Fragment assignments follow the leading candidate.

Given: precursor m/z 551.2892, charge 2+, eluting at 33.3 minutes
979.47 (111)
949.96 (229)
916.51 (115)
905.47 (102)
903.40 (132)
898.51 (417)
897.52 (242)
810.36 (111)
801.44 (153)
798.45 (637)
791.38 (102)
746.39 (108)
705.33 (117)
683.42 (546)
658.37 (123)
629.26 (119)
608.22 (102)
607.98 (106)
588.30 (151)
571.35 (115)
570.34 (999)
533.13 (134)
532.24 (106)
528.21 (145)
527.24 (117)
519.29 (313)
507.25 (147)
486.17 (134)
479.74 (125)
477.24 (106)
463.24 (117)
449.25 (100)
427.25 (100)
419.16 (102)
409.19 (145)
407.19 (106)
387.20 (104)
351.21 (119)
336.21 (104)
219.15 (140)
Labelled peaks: y5 = 570.34 | y7 = 798.45 | y6 = 683.42 | p-CH4SO++ = 519.29 | y8 = 897.52 | b5 = 532.24 | b4 = 419.16
Ranked matches:
  GM(ox)VDLPQLGR	good
Modifications: oxidation on M2
Elemental formula: C46H80N14O15S
Theoretical neutral mass: 1100.5648 Da
Explained intensity: 40%
From protein: UDP-3-O-acylglucosamine N-acyltransferase (lpxD, B8GWR3)
Precursor neutral mass: 1100.564 Da

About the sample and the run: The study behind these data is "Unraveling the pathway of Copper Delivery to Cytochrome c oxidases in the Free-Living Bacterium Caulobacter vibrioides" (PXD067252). The sample derives from Caulobacter vibrioides NA1000. Sample details: strain: NA1000; material: whole cells. Digestion: trypsin. The peptides were measured on timsTOF Pro.